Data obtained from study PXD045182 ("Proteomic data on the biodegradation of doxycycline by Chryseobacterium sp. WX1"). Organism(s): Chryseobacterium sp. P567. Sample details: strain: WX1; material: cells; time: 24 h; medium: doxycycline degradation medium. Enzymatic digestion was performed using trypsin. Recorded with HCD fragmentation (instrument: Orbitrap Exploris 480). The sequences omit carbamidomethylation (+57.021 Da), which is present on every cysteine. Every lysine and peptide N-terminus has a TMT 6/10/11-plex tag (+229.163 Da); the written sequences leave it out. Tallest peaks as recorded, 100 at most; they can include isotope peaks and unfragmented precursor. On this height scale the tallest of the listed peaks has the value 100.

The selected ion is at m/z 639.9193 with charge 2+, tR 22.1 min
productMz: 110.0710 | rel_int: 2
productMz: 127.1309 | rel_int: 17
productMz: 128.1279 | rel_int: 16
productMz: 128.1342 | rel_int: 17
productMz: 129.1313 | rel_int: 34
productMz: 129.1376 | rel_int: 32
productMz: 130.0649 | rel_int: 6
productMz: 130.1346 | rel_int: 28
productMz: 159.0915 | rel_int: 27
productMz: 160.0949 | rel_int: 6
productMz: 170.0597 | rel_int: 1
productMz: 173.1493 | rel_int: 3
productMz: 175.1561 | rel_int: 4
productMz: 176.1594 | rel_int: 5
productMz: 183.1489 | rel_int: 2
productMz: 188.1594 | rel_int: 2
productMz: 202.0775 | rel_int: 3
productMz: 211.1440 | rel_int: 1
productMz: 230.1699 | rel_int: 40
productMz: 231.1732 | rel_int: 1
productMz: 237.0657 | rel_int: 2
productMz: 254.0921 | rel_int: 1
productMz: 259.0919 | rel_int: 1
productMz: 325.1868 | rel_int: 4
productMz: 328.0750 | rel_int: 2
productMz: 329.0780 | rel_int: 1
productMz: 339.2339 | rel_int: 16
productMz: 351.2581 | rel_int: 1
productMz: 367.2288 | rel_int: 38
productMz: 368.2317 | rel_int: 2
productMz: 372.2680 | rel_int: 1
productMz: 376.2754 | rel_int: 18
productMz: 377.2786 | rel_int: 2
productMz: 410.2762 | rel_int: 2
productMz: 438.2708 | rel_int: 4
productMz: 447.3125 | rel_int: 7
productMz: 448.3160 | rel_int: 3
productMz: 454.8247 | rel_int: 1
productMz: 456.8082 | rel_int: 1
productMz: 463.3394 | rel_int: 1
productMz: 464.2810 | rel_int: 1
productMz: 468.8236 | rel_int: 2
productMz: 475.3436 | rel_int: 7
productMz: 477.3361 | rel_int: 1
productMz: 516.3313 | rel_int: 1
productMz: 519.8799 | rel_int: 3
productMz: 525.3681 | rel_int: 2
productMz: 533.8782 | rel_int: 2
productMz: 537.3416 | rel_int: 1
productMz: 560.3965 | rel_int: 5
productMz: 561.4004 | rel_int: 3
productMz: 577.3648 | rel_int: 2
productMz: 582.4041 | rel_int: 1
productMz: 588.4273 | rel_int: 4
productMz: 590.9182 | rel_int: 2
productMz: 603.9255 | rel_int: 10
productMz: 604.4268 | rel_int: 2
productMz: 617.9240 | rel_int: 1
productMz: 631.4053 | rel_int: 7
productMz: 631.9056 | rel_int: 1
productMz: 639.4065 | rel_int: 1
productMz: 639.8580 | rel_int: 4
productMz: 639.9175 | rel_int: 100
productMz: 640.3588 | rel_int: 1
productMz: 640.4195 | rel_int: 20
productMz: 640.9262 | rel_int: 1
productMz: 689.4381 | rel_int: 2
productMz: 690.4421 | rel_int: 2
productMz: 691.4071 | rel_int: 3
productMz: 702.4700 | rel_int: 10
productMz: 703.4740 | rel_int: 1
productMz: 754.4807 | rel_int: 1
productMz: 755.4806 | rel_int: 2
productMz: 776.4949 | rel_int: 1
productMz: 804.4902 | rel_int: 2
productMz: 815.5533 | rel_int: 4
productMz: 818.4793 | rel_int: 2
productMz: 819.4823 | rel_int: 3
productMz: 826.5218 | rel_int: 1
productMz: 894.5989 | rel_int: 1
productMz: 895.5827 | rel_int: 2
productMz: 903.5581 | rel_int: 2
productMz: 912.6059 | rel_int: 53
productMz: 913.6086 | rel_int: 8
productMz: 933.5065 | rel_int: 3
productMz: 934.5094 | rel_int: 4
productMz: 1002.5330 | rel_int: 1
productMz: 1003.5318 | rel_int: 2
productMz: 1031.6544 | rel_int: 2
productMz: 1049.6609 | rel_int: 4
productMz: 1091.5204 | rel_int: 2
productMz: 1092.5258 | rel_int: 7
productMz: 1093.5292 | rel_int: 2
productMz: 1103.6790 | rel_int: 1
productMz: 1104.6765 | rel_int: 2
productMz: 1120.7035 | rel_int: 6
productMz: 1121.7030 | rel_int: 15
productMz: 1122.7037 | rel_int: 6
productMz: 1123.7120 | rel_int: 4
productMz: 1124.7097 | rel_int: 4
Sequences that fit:
  HPINLVK (confidence 99%)
Molecular formula: C54[13C]8H105N13[15N]2O13
Calculated monoisotopic mass: 1277.8225 Da
Intensity explained: 71%
Bonds covered: 6 of 6
Neutral mass: 1277.824 Da
Residues the ladder does not order: none
What each peak is: 376.2754 is y1, 475.3436 is y2, 588.4273 is y3, 702.4700 is y4, 815.5533 is y5, 912.6059 is y6, 456.8082 is y6^2, 367.2288 is b1, 464.2810 is b2, 577.3648 is b3, 691.4071 is b4, 804.4902 is b5, 903.5581 is b6, 895.5827 is y6-17, 339.2339 is a1, 776.4949 is a5, 631.4053 is prec-17^2, 639.9175 is prec^2, 183.1489 is internal PI-28, 211.1440 is internal PI, 325.1868 is internal PIN, 438.2708 is internal PINL, 537.3416 is internal PINLV, 110.0710 is immonium H, 230.1699 is cleaved tag, 127.1309 is tag reporter, 128.1279 is tag reporter, 128.1342 is tag reporter, 129.1313 is tag reporter, 129.1376 is tag reporter, 130.1346 is tag reporter, 231.1732 is cleaved tag M+1, 368.2317 is b1 M+1, 377.2786 is y1 M+1, 631.9056 is prec-17^2 M+1, 640.4195 is prec^2 M+1, 640.9262 is prec^2 M+2, 703.4740 is y4 M+1, 913.6086 is y6 M+1